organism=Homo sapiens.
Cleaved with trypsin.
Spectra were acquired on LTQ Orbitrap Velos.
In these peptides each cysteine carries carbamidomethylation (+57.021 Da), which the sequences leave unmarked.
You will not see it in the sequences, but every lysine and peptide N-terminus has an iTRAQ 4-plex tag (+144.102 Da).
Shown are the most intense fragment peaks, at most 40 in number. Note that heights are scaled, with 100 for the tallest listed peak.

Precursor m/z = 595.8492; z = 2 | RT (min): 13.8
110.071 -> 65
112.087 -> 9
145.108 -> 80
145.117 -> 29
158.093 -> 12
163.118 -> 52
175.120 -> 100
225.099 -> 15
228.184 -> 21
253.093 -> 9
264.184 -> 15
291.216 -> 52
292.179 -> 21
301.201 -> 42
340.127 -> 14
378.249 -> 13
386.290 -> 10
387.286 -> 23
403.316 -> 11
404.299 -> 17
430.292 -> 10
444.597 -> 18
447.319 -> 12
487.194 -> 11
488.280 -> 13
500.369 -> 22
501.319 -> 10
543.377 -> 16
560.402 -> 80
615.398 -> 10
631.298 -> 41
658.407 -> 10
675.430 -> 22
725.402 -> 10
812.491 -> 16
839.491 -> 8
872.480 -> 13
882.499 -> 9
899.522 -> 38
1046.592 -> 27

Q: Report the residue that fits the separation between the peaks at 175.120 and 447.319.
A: The spacing of 272.199 matches lysine (K) with an iTRAQ 4-plex tag, whose residue mass is 272.197.

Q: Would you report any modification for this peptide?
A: No, nothing to report.

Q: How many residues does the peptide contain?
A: Number of residues: 7.

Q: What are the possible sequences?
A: FSHDLKR
Certainty: 99%

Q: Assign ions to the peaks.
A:
175.12,y1
447.32,y2
560.40,y3
675.43,y4
812.49,y5
899.52,y6
292.18,b1
631.30,b4
158.09,y1-NH3
430.29,y2-NH3
543.38,y3-NH3
658.41,y4-NH3
882.50,y6-NH3
264.18,a1
488.28,a3
225.10,internal SH
253.09,internal HD
340.13,internal SHD
386.29,internal LK
501.32,internal DLK
110.07,imm. H
112.09,imm. R-NH3